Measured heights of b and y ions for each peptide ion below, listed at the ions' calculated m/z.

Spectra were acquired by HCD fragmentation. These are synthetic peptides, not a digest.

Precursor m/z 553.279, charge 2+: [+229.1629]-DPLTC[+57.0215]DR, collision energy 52
175.119	96	y1
290.146	11	y2
345.197	100	b1
442.250	38	b2
450.177	8	y3
551.224	7	y4
555.334	19	b3
656.382	3	b4
664.308	4	y5
761.361	39	y6

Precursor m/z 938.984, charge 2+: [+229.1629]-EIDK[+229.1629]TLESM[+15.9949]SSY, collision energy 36
182.081	9	y1
269.113	8	y2
356.145	2	y3
359.213	41	b1
472.297	18	b2
579.860	48	b6(2+)
587.324	84	b3
644.382	100	b7(2+)
687.898	76	b8(2+)
761.415	8	b9(2+)
804.931	6	b10(2+)
848.447	3	b11(2+)
944.582	6	b4
1045.629	9	b5
1158.714	6	b6
1287.756	11	b7
1290.645	2	y9
1374.788	3	b8

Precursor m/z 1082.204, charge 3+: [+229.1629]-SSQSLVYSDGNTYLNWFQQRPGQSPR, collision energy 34
175.119	28	y1
272.172	22	y2
317.202	22	b1
359.204	11	y3
404.234	17	b2
487.262	6	y4
532.293	22	b3
600.815	6	y10(2+)
619.325	56	b4
641.337	72	y6
693.855	6	y11(2+)
732.409	72	b5
807.418	6	y13(2+)
831.477	94	b6
888.950	6	y14(2+)
994.541	39	b7
1025.006	100	y17(2+)
1053.555	6	y9
1081.573	11	b8
1126.036	11	y19(2+)
1196.600	44	b9
1207.567	22	y20(2+)
1253.621	11	b10
1257.101	11	y21(2+)
1367.664	11	b11
1464.705	11	y25(2+)
1535.746	11	b25(2+)

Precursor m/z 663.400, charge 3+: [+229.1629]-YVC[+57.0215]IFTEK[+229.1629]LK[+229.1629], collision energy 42
376.276	83	y1
393.234	100	b1
423.812	25	y3(2+)
488.334	11	y4(2+)
489.360	42	y2
492.302	56	b2
538.858	15	y5(2+)
612.392	15	y6(2+)
652.333	64	b3
668.934	12	y7(2+)
748.949	26	y8(2+)
750.420	16	b8(2+)
765.417	34	b4
798.483	22	y9(2+)
806.962	8	b9(2+)
846.618	12	y3
912.485	13	b5
975.660	8	y4
1013.533	9	b6
1076.708	13	y5
1142.575	8	b7
1223.776	14	y6

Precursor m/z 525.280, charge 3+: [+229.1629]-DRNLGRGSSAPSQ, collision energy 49
147.076	100	y1
234.108	49	y2
251.153	29	b2(2+)
308.174	15	b3(2+)
331.161	13	y3
345.197	45	b1
364.716	4	b4(2+)
393.227	9	b5(2+)
471.278	11	b6(2+)
499.788	5	b7(2+)
501.298	7	b2
543.304	16	b8(2+)
586.820	35	b9(2+)
615.341	2	b3
622.339	5	b10(2+)
785.447	7	b5

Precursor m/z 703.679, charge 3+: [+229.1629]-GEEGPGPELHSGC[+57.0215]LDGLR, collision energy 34
175.119	19	y1
287.192	2	b1
288.203	1	y2
345.224	85	y3
416.234	12	b2
460.251	6	y4
507.743	41	y9(2+)
545.277	26	b3
564.285	13	y10(2+)
573.336	5	y5
602.298	52	b4
616.809	27	b10(2+)
660.325	16	b11(2+)
677.333	9	y12(2+)
688.836	3	b12(2+)
699.351	6	b5
705.843	1	y13(2+)
733.366	7	y6
754.370	5	y14(2+)
756.373	72	b6
768.851	6	b13(2+)
782.880	6	y15(2+)
790.388	43	y7
825.393	2	b14(2+)
853.425	1	b7
877.420	100	y8
882.907	15	b15(2+)
911.417	3	b16(2+)
911.923	6	y17(2+)
967.959	1	b17(2+)
982.468	64	b8
1014.479	43	y9
1095.552	38	b9
1127.563	8	y10
1256.605	5	y11
1353.658	2	y12
1410.679	2	y13

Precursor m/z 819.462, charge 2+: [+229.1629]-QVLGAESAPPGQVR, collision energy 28
175.119	35	y1
274.187	5	y2
358.229	100	b1
457.297	95	b2
459.267	3	y4
556.320	10	y5
570.381	76	b3
627.403	22	b4
653.373	92	y6
698.440	27	b5
724.410	20	y7
811.442	94	y8
827.482	43	b6
914.514	29	b7
940.485	24	y9
985.552	75	b8
1011.522	15	y10
1068.543	60	y11
1082.604	4	b9
1181.627	44	y12
1280.696	34	y13
1463.806	5	b13

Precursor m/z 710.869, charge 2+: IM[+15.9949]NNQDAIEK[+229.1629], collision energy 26
261.127	37	b2
375.170	11	b3
376.276	87	y1
489.213	13	b4
505.318	100	y2
580.809	13	y8(2+)
617.271	19	b5
618.402	54	y3
654.327	24	y9(2+)
689.440	51	y4
732.298	12	b6
803.335	11	b7
804.466	69	y5
916.419	13	b8
932.525	24	y6
1046.568	17	y7
1160.611	68	y8

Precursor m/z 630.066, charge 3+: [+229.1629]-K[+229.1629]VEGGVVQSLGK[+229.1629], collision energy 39
273.694	1	y3(2+)
294.218	9	b1(2+)
343.752	7	b2(2+)
376.276	18	y1
408.273	22	b3(2+)
433.297	89	y2
436.784	12	b4(2+)
465.295	88	b5(2+)
514.829	100	b6(2+)
546.381	34	y3
564.363	53	b7(2+)
587.428	10	b1
628.392	43	b8(2+)
633.413	65	y4
671.908	12	b9(2+)
686.497	4	b2
728.450	2	b10(2+)
761.472	27	y5
815.539	5	b3
860.540	12	y6
872.561	4	b4
929.582	14	b5
1028.651	14	b6
1073.652	3	y9
1127.719	7	b7
1202.694	2	y10
1255.777	2	b8
1301.763	2	y11
1342.809	1	b9

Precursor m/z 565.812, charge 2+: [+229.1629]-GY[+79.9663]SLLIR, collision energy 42
175.119	100	y1
287.192	6	b1
288.203	17	y2
301.205	11	y5(2+)
401.287	8	y3
514.371	3	y4
530.221	6	b2
617.253	27	b3
730.337	42	b4
843.422	26	b5
844.433	9	y6

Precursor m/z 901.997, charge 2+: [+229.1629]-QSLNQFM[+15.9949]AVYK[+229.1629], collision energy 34
358.229	78	b1
376.276	83	y1
445.261	51	b2
539.339	100	y2
558.345	41	b3
638.407	34	y3
672.388	46	b4
709.445	37	y4
800.446	54	b5
856.480	10	y5
947.515	32	b6
1003.548	7	y6
1094.550	5	b7
1131.607	2	y7
1165.587	10	b8
1245.650	5	y8
1264.656	7	b9
1427.719	5	b10
1445.766	5	y10